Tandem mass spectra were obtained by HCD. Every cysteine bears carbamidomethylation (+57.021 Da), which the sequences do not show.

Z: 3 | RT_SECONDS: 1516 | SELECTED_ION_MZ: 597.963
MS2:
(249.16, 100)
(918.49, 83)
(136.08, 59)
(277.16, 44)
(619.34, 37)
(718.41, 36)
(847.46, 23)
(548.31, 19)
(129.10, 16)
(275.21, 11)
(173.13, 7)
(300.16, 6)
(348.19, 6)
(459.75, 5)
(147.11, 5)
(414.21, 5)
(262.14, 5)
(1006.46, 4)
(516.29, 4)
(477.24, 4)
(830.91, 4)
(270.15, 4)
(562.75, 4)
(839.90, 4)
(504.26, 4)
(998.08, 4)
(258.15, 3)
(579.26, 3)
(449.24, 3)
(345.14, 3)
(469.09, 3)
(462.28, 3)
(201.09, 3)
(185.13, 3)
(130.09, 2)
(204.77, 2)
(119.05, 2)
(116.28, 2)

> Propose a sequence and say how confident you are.
1) DYYRYLAEVASGEKK (confidence 0.90)

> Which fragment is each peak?
y1-H2O (129.10), y1-NH3 (130.09), immonium Y (136.08), y1 (147.11), internal LA (185.13), internal AE (201.09), internal YL-CO (249.16), internal EK (258.15), y2 (275.21), internal YL (277.16), internal AEV (300.16), internal ASGE (345.14), internal YLA (348.19), y9 2+ (459.75), internal YLAE (477.24), y10 2+ (516.29), y5 (548.31), y6 (619.34), y7 (718.41), y8 (847.46), y9 (918.49)

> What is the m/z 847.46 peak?
The peak at m/z 847.46 is assigned to y8, which represents the last 8 residues (EVASGEKK), charge 1+.

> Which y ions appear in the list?
y1, y2, y5, y6, y7, y8, y9 and y10.

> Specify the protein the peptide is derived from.
14-3-3 protein eta (YWHAH, Q04917), residues 129 to 143.